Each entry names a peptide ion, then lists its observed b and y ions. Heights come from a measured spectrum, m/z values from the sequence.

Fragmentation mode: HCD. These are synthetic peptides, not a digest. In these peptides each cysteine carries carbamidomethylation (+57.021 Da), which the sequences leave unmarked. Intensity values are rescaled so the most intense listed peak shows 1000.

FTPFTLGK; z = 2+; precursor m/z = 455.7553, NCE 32
147.113 <67> [y1]
204.134 <183> [y2]
249.123 <286> [b2]
283.171 <4> [y5²⁺]
317.218 <195> [y3]
331.697 <780> [y6²⁺]
346.176 <309> [b3]
382.221 <21> [y7²⁺]
418.266 <402> [y4]
565.334 <350> [y5]
662.387 <1000> [y6]
763.435 <48> [y7]

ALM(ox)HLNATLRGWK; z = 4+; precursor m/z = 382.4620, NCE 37
147.113 <854> [y1]
185.128 <440> [b2]
390.214 <413> [y3]
399.228 <809> [y10³⁺]
448.240 <292> [y11³⁺]
529.809 <417> [y9²⁺]
659.399 <616> [y5]
760.446 <822> [y6]
831.484 <1000> [y7]
945.526 <997> [y8]
1058.611 <460> [y9]

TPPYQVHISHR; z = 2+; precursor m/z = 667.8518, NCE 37
175.119 <404> [y1]
199.108 <247> [b2]
296.160 <129> [b3]
312.178 <94> [y2]
325.180 <46> [y5²⁺]
512.294 <181> [y4]
520.275 <135> [y8²⁺]
568.802 <334> [y9²⁺]
617.328 <562> [y10²⁺]
649.353 <546> [y5]
748.421 <312> [y6]
876.480 <290> [y7]
1039.543 <288> [y8]
1136.596 <1000> [y9]

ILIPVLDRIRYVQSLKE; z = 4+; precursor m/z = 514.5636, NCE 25
148.060 <32> [y1]
227.175 <276> [b2]
276.155 <14> [y2]
340.259 <28> [b3]
572.665 <880> [y14³⁺]
610.360 <1000> [y15³⁺]
646.378 <28> [y10²⁺]
648.054 <310> [y16³⁺]
834.004 <15> [b14²⁺]
858.494 <50> [y14²⁺]